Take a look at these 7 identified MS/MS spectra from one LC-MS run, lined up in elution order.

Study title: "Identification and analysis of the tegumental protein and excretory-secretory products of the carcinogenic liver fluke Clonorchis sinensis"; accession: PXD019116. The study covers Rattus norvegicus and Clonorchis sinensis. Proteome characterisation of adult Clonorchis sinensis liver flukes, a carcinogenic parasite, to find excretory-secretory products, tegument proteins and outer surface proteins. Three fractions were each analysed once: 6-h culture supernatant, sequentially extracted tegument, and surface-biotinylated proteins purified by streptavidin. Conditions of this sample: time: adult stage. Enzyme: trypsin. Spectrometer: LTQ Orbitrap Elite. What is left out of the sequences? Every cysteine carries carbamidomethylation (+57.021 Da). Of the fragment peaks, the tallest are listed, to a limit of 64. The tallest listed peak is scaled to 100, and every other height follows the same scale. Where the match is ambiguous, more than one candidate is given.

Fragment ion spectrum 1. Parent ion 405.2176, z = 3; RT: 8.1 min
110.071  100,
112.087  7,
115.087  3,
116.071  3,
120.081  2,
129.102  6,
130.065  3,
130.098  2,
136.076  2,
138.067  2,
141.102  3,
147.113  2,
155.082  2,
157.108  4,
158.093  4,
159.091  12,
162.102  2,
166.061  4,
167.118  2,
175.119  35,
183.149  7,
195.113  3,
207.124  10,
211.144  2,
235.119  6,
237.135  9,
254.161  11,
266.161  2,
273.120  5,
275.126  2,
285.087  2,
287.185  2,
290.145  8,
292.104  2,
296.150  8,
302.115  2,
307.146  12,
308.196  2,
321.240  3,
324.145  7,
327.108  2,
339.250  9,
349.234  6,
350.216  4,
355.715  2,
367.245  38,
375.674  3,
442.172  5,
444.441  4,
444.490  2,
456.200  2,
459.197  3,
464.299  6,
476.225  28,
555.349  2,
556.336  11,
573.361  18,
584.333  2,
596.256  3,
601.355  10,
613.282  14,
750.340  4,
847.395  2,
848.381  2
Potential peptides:
- RPLPHHWDR (almost certain, 99%)
Fragment assignments:
110.071  100 = immonium H,
112.087  7 = immonium R-NH3,
115.087  3 = ?,
116.071  3 = ?,
120.081  2 = ?,
129.102  6 = ?,
130.065  3 = ?,
130.098  2 = ?,
136.076  2 = ?,
138.067  2 = ?,
141.102  3 = ?,
147.113  2 = ?,
155.082  2 = ?,
157.108  4 = y1-H2O+,
158.093  4 = y1-NH3+,
159.091  12 = immonium W,
162.102  2 = ?,
166.061  4 = ?,
167.118  2 = ?,
175.119  35 = y1+,
183.149  7 = PL-CO internal,
195.113  3 = ?,
207.124  10 = PH-CO internal,
211.144  2 = PL internal,
235.119  6 = PH internal,
237.135  9 = b2-NH3+,
254.161  11 = b2+,
266.161  2 = ?,
273.120  5 = y2-NH3+,
275.126  2 = HH internal,
285.087  2 = ?,
287.185  2 = ?,
290.145  8 = y2+,
292.104  2 = ?,
296.150  8 = HW-CO internal,
302.115  2 = WD internal,
307.146  12 = y4++,
308.196  2 = PLP internal,
321.240  3 = ?,
324.145  7 = HW internal,
327.108  2 = ?,
339.250  9 = a3+,
349.234  6 = b3-H2O+,
350.216  4 = b3-NH3+,
355.715  2 = ?,
367.245  38 = b3+,
375.674  3 = y5++,
442.172  5 = ?,
444.441  4 = ?,
444.490  2 = ?,
456.200  2 = ?,
459.197  3 = y3-NH3+,
464.299  6 = b4+,
476.225  28 = y3+,
555.349  2 = ?,
556.336  11 = ?,
573.361  18 = a5+,
584.333  2 = b5-NH3+,
596.256  3 = y4-NH3+,
601.355  10 = b5+,
613.282  14 = y4+,
750.340  4 = y5+,
847.395  2 = y6+,
848.381  2 = ?

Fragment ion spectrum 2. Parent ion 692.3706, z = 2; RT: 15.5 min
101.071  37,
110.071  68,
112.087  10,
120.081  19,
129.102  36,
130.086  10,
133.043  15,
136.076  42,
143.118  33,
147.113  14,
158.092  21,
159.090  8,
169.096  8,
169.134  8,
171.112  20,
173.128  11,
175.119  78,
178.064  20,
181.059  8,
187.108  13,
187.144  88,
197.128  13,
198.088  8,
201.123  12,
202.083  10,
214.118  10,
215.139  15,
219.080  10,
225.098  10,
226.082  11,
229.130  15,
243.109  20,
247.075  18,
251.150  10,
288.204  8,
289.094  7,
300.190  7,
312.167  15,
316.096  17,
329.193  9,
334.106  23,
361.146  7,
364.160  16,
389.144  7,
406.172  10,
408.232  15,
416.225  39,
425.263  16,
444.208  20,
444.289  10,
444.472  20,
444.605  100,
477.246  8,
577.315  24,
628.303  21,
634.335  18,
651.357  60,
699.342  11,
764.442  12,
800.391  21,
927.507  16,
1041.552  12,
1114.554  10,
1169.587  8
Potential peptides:
- GIVNSLTAPDSPGR (almost certain, 99%)
Fragment assignments:
101.071  37 = ?,
110.071  68 = ?,
112.087  10 = immonium R-NH3,
120.081  19 = ?,
129.102  36 = ?,
130.086  10 = ?,
133.043  15 = ?,
136.076  42 = ?,
143.118  33 = a2+,
147.113  14 = ?,
158.092  21 = y1-NH3+,
159.090  8 = ?,
169.096  8 = ?,
169.134  8 = ?,
171.112  20 = b2+,
173.128  11 = ?,
175.119  78 = y1+,
178.064  20 = ?,
181.059  8 = ?,
187.108  13 = ?,
187.144  88 = ?,
197.128  13 = ?,
198.088  8 = ?,
201.123  12 = ?,
202.083  10 = ?,
214.118  10 = ?,
215.139  15 = ?,
219.080  10 = ?,
225.098  10 = ?,
226.082  11 = ?,
229.130  15 = ?,
243.109  20 = ?,
247.075  18 = ?,
251.150  10 = ?,
288.204  8 = ?,
289.094  7 = ?,
300.190  7 = ?,
312.167  15 = y3-NH3+,
316.096  17 = ?,
329.193  9 = y3+,
334.106  23 = ?,
361.146  7 = ?,
364.160  16 = ?,
389.144  7 = ?,
406.172  10 = ?,
408.232  15 = ?,
416.225  39 = y4+,
425.263  16 = ?,
444.208  20 = ?,
444.289  10 = ?,
444.472  20 = ?,
444.605  100 = ?,
477.246  8 = ?,
577.315  24 = ?,
628.303  21 = y6+,
634.335  18 = ?,
651.357  60 = ?,
699.342  11 = y7+,
764.442  12 = ?,
800.391  21 = y8+,
927.507  16 = ?,
1041.552  12 = ?,
1114.554  10 = y11+,
1169.587  8 = ?

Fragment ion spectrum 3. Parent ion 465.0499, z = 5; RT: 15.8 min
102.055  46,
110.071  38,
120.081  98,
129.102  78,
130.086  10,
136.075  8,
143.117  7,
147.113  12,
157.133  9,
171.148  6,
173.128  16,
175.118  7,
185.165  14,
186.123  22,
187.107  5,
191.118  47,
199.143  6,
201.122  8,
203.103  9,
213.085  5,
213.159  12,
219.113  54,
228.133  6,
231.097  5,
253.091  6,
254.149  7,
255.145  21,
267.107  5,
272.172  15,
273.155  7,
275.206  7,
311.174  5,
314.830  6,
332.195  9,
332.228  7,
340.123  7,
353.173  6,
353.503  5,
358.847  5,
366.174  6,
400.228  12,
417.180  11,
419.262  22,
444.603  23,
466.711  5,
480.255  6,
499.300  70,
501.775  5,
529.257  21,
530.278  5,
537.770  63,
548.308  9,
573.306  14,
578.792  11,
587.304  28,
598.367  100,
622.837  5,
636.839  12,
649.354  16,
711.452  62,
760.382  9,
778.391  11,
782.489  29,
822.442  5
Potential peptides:
- KLHENLSHDVVATVETESGKK (almost certain, 99%)
Fragment assignments:
102.055  46 = immonium E,
110.071  38 = immonium H,
120.081  98 = ?,
129.102  78 = y1-H2O+,
130.086  10 = y1-NH3+,
136.075  8 = ?,
143.117  7 = ?,
147.113  12 = y1+,
157.133  9 = ?,
171.148  6 = ?,
173.128  16 = ?,
175.118  7 = ?,
185.165  14 = ?,
186.123  22 = ?,
187.107  5 = ?,
191.118  47 = ?,
199.143  6 = ?,
201.122  8 = ?,
203.103  9 = ?,
213.085  5 = ?,
213.159  12 = ?,
219.113  54 = ?,
228.133  6 = ?,
231.097  5 = ?,
253.091  6 = ?,
254.149  7 = ?,
255.145  21 = SGK-H2O internal,
267.107  5 = ?,
272.172  15 = ?,
273.155  7 = SGK internal,
275.206  7 = y2+,
311.174  5 = ?,
314.830  6 = ?,
332.195  9 = ?,
332.228  7 = y3+,
340.123  7 = SHD internal,
353.173  6 = ?,
353.503  5 = ?,
358.847  5 = b9+++,
366.174  6 = ?,
400.228  12 = ?,
417.180  11 = ?,
419.262  22 = y4+,
444.603  23 = ?,
466.711  5 = ?,
480.255  6 = b8++,
499.300  70 = ?,
501.775  5 = ?,
529.257  21 = b9-NH3++,
530.278  5 = ?,
537.770  63 = b9++,
548.308  9 = y5+,
573.306  14 = ?,
578.792  11 = b10-NH3++,
587.304  28 = b10++,
598.367  100 = ?,
622.837  5 = ?,
636.839  12 = b11++,
649.354  16 = y6+,
711.452  62 = ?,
760.382  9 = y7-H2O+,
778.391  11 = y7+,
782.489  29 = ?,
822.442  5 = b7+

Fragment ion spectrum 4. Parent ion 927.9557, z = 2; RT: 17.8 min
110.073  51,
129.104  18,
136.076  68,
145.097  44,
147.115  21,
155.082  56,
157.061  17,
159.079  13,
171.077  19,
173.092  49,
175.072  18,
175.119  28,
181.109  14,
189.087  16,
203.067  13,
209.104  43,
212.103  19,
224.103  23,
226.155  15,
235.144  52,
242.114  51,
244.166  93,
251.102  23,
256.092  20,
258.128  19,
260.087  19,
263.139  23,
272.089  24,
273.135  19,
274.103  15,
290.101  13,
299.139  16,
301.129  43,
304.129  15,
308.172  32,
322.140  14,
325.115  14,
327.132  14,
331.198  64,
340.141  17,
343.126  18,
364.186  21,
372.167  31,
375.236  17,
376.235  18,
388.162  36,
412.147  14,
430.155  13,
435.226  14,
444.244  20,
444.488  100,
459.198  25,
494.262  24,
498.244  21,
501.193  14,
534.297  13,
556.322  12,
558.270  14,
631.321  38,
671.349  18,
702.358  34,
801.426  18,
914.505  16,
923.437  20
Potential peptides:
- ATSSDGTASYIVAHYSPK (almost certain, 99%)
Fragment assignments:
110.073  51 = immonium H,
129.104  18 = ?,
136.076  68 = immonium Y,
145.097  44 = a2+,
147.115  21 = y1+,
155.082  56 = b2-H2O+,
157.061  17 = ?,
159.079  13 = ?,
171.077  19 = ?,
173.092  49 = b2+,
175.072  18 = ?,
175.119  28 = ?,
181.109  14 = ?,
189.087  16 = ?,
203.067  13 = ?,
209.104  43 = ?,
212.103  19 = ?,
224.103  23 = ?,
226.155  15 = y2-H2O+,
235.144  52 = ?,
242.114  51 = b3-H2O+,
244.166  93 = y2+,
251.102  23 = ?,
256.092  20 = DGT-H2O internal,
258.128  19 = ?,
260.087  19 = SDG internal,
263.139  23 = ?,
272.089  24 = ?,
273.135  19 = ?,
274.103  15 = DGT internal,
290.101  13 = ?,
299.139  16 = ?,
301.129  43 = ?,
304.129  15 = ASY-H2O internal,
308.172  32 = VAH internal,
322.140  14 = ASY internal,
325.115  14 = ?,
327.132  14 = ?,
331.198  64 = y3+,
340.141  17 = ?,
343.126  18 = ?,
364.186  21 = SYI internal,
372.167  31 = AHY internal,
375.236  17 = ?,
376.235  18 = ?,
388.162  36 = HYS internal,
412.147  14 = ?,
430.155  13 = ?,
435.226  14 = ASYI internal,
444.244  20 = ?,
444.488  100 = ?,
459.198  25 = AHYS internal,
494.262  24 = y4+,
498.244  21 = ?,
501.193  14 = b6-H2O+,
534.297  13 = ?,
556.322  12 = ?,
558.270  14 = ?,
631.321  38 = y5+,
671.349  18 = ?,
702.358  34 = y6+,
801.426  18 = y7+,
914.505  16 = y8+,
923.437  20 = ?

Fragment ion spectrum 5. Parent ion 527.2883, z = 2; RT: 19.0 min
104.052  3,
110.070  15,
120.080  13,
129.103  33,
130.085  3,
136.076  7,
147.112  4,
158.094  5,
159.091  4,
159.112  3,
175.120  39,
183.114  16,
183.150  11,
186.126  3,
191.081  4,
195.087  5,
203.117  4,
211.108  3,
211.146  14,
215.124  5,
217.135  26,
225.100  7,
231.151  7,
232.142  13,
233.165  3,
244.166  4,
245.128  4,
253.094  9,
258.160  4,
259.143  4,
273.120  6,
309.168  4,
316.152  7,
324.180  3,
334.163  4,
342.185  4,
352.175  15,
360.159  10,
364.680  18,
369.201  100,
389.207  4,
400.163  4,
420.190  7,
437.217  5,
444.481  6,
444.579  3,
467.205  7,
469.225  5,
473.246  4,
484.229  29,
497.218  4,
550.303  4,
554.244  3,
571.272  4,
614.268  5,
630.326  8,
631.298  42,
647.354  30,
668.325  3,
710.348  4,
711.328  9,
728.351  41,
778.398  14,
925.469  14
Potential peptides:
- KFMPLFDR (almost certain, 99%)
Fragment assignments:
104.052  3 = immonium M,
110.070  15 = ?,
120.080  13 = immonium F,
129.103  33 = ?,
130.085  3 = ?,
136.076  7 = ?,
147.112  4 = ?,
158.094  5 = y1-NH3+,
159.091  4 = ?,
159.112  3 = ?,
175.120  39 = y1+,
183.114  16 = ?,
183.150  11 = ?,
186.126  3 = ?,
191.081  4 = ?,
195.087  5 = ?,
203.117  4 = ?,
211.108  3 = ?,
211.146  14 = ?,
215.124  5 = ?,
217.135  26 = ?,
225.100  7 = ?,
231.151  7 = ?,
232.142  13 = ?,
233.165  3 = ?,
244.166  4 = ?,
245.128  4 = ?,
253.094  9 = ?,
258.160  4 = b2-H2O+,
259.143  4 = b2-NH3+,
273.120  6 = y2-NH3+,
309.168  4 = ?,
316.152  7 = ?,
324.180  3 = y5++,
334.163  4 = ?,
342.185  4 = MPL internal,
352.175  15 = ?,
360.159  10 = ?,
364.680  18 = ?,
369.201  100 = ?,
389.207  4 = b3-H2O+,
400.163  4 = ?,
420.190  7 = y3-NH3+,
437.217  5 = y3+,
444.481  6 = ?,
444.579  3 = ?,
467.205  7 = ?,
469.225  5 = ?,
473.246  4 = PLFD internal,
484.229  29 = ?,
497.218  4 = ?,
550.303  4 = y4+,
554.244  3 = ?,
571.272  4 = ?,
614.268  5 = ?,
630.326  8 = y5-NH3+,
631.298  42 = ?,
647.354  30 = y5+,
668.325  3 = ?,
710.348  4 = ?,
711.328  9 = ?,
728.351  41 = ?,
778.398  14 = y6+,
925.469  14 = y7+

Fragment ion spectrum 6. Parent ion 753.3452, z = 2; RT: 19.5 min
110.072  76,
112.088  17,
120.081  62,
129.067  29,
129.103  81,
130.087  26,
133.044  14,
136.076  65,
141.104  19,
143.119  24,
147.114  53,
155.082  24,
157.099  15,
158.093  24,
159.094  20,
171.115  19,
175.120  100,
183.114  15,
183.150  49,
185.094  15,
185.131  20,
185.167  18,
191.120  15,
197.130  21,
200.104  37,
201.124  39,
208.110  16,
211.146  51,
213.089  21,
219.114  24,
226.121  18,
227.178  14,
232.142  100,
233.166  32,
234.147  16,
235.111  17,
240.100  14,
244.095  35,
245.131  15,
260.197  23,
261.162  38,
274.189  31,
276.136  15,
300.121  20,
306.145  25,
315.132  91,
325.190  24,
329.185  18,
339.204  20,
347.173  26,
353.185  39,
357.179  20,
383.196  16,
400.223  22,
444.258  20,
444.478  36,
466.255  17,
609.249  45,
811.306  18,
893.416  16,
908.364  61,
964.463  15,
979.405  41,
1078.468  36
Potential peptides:
- AGADIVAPSDMMDGR (almost certain, 99%)
Fragment assignments:
110.072  76 = ?,
112.088  17 = immonium R-NH3,
120.081  62 = ?,
129.067  29 = b2+,
129.103  81 = ?,
130.087  26 = ?,
133.044  14 = ?,
136.076  65 = ?,
141.104  19 = ?,
143.119  24 = ?,
147.114  53 = ?,
155.082  24 = ?,
157.099  15 = ?,
158.093  24 = y1-NH3+,
159.094  20 = ?,
171.115  19 = ?,
175.120  100 = y1+,
183.114  15 = ?,
183.150  49 = ?,
185.094  15 = ?,
185.131  20 = ?,
185.167  18 = ?,
191.120  15 = ?,
197.130  21 = ?,
200.104  37 = b3+,
201.124  39 = ?,
208.110  16 = ?,
211.146  51 = ?,
213.089  21 = ?,
219.114  24 = ?,
226.121  18 = ?,
227.178  14 = ?,
232.142  100 = y2+,
233.166  32 = ?,
234.147  16 = ?,
235.111  17 = ?,
240.100  14 = ?,
244.095  35 = GAD internal,
245.131  15 = ?,
260.197  23 = ?,
261.162  38 = ?,
274.189  31 = ?,
276.136  15 = ?,
300.121  20 = PSD internal,
306.145  25 = ?,
315.132  91 = b4+,
325.190  24 = ?,
329.185  18 = ?,
339.204  20 = ?,
347.173  26 = y3+,
353.185  39 = ?,
357.179  20 = GADI internal,
383.196  16 = ?,
400.223  22 = ?,
444.258  20 = ?,
444.478  36 = ?,
466.255  17 = ?,
609.249  45 = y5+,
811.306  18 = y7+,
893.416  16 = ?,
908.364  61 = y8+,
964.463  15 = ?,
979.405  41 = y9+,
1078.468  36 = y10+

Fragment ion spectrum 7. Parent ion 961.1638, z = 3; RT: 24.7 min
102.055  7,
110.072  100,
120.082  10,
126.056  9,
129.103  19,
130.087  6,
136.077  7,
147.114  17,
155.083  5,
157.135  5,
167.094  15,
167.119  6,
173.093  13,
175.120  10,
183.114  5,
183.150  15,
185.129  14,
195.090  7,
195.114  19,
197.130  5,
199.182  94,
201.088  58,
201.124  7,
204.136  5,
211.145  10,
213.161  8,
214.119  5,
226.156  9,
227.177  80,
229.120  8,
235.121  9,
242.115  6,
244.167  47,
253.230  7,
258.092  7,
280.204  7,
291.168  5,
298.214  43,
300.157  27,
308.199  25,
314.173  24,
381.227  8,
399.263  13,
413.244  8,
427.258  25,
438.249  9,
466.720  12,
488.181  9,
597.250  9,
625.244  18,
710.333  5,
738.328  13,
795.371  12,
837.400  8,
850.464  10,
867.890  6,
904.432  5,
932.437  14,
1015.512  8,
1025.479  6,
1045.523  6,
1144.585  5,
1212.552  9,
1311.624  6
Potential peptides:
- LIAEVPPIPCTEHIVSCDGGGGALGHPK (highly likely, 90%)
Fragment assignments:
102.055  7 = immonium E,
110.072  100 = immonium H,
120.082  10 = ?,
126.056  9 = ?,
129.103  19 = y1-H2O+,
130.087  6 = y1-NH3+,
136.077  7 = ?,
147.114  17 = y1+,
155.083  5 = ?,
157.135  5 = IA-CO internal,
167.094  15 = GH-CO internal,
167.119  6 = PP-CO internal,
173.093  13 = AE-CO internal,
175.120  10 = ?,
183.114  5 = ?,
183.150  15 = PI-CO internal,
185.129  14 = IA internal,
195.090  7 = GH internal,
195.114  19 = PP internal,
197.130  5 = VP internal,
199.182  94 = a2+,
201.088  58 = AE internal,
201.124  7 = EV-CO internal,
204.136  5 = ?,
211.145  10 = PI internal,
213.161  8 = IV internal,
214.119  5 = ?,
226.156  9 = y2-H2O+,
227.177  80 = b2+,
229.120  8 = EV internal,
235.121  9 = HP internal,
242.115  6 = ?,
244.167  47 = y2+,
253.230  7 = ?,
258.092  7 = PC internal,
280.204  7 = b3-H2O+,
291.168  5 = ?,
298.214  43 = b3+,
300.157  27 = AEV internal,
308.199  25 = PPI internal,
314.173  24 = IAE internal,
381.227  8 = y3+,
399.263  13 = a4+,
413.244  8 = IAEV internal,
427.258  25 = b4+,
438.249  9 = y4+,
466.720  12 = ?,
488.181  9 = PCTE internal,
597.250  9 = ?,
625.244  18 = PCTEH internal,
710.333  5 = ?,
738.328  13 = PCTEHI internal,
795.371  12 = ?,
837.400  8 = y17-NH3++,
850.464  10 = y10+,
867.890  6 = ?,
904.432  5 = ?,
932.437  14 = ?,
1015.512  8 = ?,
1025.479  6 = ?,
1045.523  6 = ?,
1144.585  5 = ?,
1212.552  9 = y13+,
1311.624  6 = y14+